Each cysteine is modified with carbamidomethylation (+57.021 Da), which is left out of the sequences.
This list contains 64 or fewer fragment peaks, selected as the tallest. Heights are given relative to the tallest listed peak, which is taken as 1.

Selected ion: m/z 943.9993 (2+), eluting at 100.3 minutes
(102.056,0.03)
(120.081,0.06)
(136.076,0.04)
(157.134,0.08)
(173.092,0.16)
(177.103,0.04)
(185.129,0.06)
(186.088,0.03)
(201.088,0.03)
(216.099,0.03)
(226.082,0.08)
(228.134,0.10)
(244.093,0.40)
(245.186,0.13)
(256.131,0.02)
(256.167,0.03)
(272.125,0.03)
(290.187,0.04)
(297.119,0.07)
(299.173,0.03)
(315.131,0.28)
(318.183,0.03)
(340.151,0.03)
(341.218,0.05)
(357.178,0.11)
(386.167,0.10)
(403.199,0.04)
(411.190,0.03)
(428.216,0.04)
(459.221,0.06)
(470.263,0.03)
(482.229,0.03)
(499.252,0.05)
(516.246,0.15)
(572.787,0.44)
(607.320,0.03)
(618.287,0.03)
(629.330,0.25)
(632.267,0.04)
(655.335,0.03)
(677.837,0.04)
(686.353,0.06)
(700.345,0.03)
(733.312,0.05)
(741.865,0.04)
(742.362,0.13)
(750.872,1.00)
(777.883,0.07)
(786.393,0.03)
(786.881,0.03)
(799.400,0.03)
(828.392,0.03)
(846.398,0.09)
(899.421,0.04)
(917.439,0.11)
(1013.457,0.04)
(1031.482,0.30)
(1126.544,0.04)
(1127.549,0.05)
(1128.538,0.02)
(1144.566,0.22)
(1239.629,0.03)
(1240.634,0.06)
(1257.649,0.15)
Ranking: {"TPGFSGADLANLLNEAAIL": "confident, 99%"}
Modifications: none | Formula: C84H135N21O28 | Theoretical neutral mass: 1885.9785 Da | Mass error: +2.9 ppm | Matched intensity: 46% | Backbone bonds with an ion: 10 of 18 | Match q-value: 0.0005 | From protein: AAA+ ATPase domain-containing protein (AXG93_2090s1200, A0A176W9Q2) | Protein's organism: Marchantia polymorpha | Measured neutral mass: 1885.984 Da | Specificity: one end was not made by the enzyme
Labelled peaks:
245.186  y2
256.131  b3
403.199  b4
618.287  b7
733.312  b8
846.398  b9
917.439  b10
1031.482  b11
1144.566  b12
1257.649  b13
828.392  b9-H2O
899.421  b10-H2O
1126.544  b12-H2O
1127.549  b12-NH3
1239.629  b13-H2O
1240.634  b13-NH3
228.134  a3
216.099  SGA internal
244.093  GAD internal
256.167  AAI internal
272.125  EAA internal
297.119  NEA-H2O internal
299.173  LAN internal
315.131  NEA internal
341.218  NLL internal
357.178  LNE internal
386.167  NEAA internal
428.216  LNEA internal
470.263  LLNE internal
102.056  E immonium
120.081  F immonium

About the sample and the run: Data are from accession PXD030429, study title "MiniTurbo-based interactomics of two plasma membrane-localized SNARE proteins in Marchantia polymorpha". The sample material stems from Marchantia polymorpha. Protease used: trypsin. These are HCD spectra acquired on Q Exactive.